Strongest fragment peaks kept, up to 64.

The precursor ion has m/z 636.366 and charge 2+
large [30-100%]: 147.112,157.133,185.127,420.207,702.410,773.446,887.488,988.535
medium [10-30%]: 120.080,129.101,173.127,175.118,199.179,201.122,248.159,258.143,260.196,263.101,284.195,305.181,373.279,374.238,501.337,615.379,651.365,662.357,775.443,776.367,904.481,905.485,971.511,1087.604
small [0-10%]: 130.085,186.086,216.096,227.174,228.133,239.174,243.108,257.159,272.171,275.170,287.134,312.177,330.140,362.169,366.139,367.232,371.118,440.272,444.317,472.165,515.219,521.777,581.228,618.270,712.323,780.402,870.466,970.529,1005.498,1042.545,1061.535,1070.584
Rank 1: ALVTNASNGAILK [near certain]
PTMs: none | Chemical formula: C55H98N16O18 | Monoisotopic mass: 1270.7245 Da | Share of listed intensity explained: 66% | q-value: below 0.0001 | Protein: Dihydroxy-acid dehydratase (ilvD, A5FEX8) | Position in protein: 547-559 | Measured neutral mass: 1270.717 Da | Order not fixed by the main ion series: A1-L2
Peak annotations:
129.101	y1-H2O
130.085	y1-NH3
147.112	y1
157.133	a2
173.127	int. VT-CO
185.127	b2
186.086	int. NA
199.179	int. IL-CO
201.122	int. VT
216.096	int. TN
227.174	int. IL
243.108	int. NGA
260.196	y2
284.195	b3
287.134	int. TNA
330.140	int. ASNG
367.232	b4-H2O
373.279	y3
444.317	y4
501.337	y5
615.379	y6
702.410	y7
773.446	y8
870.466	y9-NH3
887.488	y9
970.529	y10-H2O
971.511	y10-NH3
988.535	y10
1070.584	y11-NH3
1087.604	y11

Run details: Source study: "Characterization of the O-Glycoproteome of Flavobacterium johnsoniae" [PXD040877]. Species: Flavobacterium johnsoniae UW101. The sample: strain: UW101; material: soluble fraction; extract: SDS-PAGE gel bands, trypsin digest. The protease here was trypsin. Run on Orbitrap Fusion Lumos.